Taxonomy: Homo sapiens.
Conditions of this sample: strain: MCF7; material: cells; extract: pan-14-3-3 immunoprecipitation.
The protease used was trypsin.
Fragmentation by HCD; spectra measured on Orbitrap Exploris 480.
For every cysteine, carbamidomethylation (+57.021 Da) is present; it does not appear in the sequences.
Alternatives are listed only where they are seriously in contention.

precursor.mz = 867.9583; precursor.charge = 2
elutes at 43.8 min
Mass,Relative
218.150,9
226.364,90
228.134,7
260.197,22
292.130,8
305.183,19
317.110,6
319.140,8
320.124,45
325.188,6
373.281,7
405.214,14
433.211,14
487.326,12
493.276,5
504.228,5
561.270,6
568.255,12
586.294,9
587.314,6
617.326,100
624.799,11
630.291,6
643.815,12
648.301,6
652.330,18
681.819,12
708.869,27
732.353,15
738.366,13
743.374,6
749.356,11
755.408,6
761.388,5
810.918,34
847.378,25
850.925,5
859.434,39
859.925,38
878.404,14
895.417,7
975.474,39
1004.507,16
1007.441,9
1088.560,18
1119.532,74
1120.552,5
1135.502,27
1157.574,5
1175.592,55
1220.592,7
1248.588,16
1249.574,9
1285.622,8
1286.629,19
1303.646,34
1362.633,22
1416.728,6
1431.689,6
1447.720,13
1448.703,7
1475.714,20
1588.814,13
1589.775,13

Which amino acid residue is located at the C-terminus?
Lysine, i.e. K.

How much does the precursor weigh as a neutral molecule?
The neutral mass is 1733.902 Da, from (m/z − 1.00728) × 2.

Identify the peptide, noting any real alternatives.
NRDTVYEEQINILK
Probability: 0.99
Not ruled out: nothing close

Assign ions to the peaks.
mz,ion
859.43,precursor-NH3 2+
1135.50,b9
1362.63,b11
260.20,y2
1475.71,b12
1248.59,b10
878.40,b7
1588.81,b13
1447.72,y12-NH3
738.37,b12 2+
487.33,y4
681.82,b11 2+
568.26,b9 2+
749.36,b6
624.80,b10 2+
586.29,b5
1007.44,b8
1220.59,a10
373.28,y3
504.23,b8 2+

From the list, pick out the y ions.
y2, y3 and y4.

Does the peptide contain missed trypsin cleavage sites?
Cleavage did not occur after R2; the total is 1.

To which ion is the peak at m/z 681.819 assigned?
For m/z 681.819, the assignment is b11 2+: the first 11 residues (NRDTVYEEQIN), charge 2+.